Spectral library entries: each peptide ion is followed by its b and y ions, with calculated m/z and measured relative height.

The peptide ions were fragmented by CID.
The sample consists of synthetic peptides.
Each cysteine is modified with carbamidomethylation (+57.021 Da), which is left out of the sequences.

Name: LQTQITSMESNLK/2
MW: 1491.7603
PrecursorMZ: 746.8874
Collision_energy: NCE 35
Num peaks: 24
242.150 128 b2
260.197 14 y2
343.198 86 b3
374.240 43 y3
461.272 157 y4
471.256 57 b4
575.792 43 y10^2+
584.340 228 b5
590.314 157 y5
626.316 143 y11^2+
685.388 86 b6
690.345 57 y12^2+
721.355 157 y6
772.420 29 b7
808.387 371 y7
903.460 57 b8
909.435 999 y8
1022.519 400 y9
1032.503 71 b9
1119.535 29 b10
1150.577 285 y10
1233.578 71 b11
1251.625 785 y11
1346.662 57 b12

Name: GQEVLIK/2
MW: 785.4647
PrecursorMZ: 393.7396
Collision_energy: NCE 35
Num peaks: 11
147.113 160 y1
186.087 340 b2
260.197 100 y2
315.130 80 b3
365.229 80 y6^2+
373.281 120 y3
414.198 40 b4
472.349 180 y4
527.282 80 b5
601.392 999 y5
640.366 240 b6

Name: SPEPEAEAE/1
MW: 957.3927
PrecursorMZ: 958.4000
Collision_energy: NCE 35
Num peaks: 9
314.135 20 b3
419.177 20 y4
540.230 100 b5
611.267 220 b6
645.273 999 y6
740.310 729 b7
774.315 70 y7
811.347 679 b8
871.368 30 y8

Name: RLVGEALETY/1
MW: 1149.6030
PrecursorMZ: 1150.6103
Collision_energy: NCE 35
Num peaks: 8
426.282 40 b4
555.325 410 b5
626.362 90 b6
739.446 140 b7
868.489 999 b8
881.425 20 y8
969.536 270 b9
994.509 20 y9

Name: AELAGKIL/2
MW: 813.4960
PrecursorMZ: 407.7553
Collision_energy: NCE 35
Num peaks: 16
132.102 90 y1
201.087 559 b2
245.186 60 y2
285.666 30 b6^2+
307.715 200 y6^2+
314.171 300 b3
342.208 70 b7^2+
372.237 30 y7^2+
373.281 20 y3
385.208 340 b4
430.302 410 y4
442.230 20 b5
501.340 549 y5
570.325 90 b6
614.424 999 y6
683.409 340 b7

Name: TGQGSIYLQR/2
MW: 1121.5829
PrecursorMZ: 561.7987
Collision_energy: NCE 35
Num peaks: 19
175.119 80 y1
287.135 120 b3
303.178 240 y2
344.156 80 b4
346.708 10 y5^2+
416.262 400 y3
431.188 70 b5
482.764 539 y8^2+
511.275 120 y9^2+
544.273 500 b6
579.325 959 y4
692.409 430 y5
707.336 80 b7
779.441 290 y6
820.420 90 b8
836.462 999 y7
948.479 110 b9
964.521 40 y8
1021.543 10 y9

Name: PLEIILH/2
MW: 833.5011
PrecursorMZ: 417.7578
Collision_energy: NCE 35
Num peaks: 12
156.077 260 y1
211.144 320 b2
269.161 80 y2
340.187 250 b3
369.231 20 y6^2+
382.245 100 y3
453.271 110 b4
495.329 240 y4
566.355 120 b5
624.372 999 y5
679.439 150 b6
737.456 190 y6

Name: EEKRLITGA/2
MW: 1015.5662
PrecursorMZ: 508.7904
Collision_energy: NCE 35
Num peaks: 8
248.124 333 y3
379.748 999 y7^2+
435.756 83 b7^2+
444.269 416 y8^2+
464.267 333 b8^2+
630.393 166 y6
758.488 166 y7
769.457 250 b6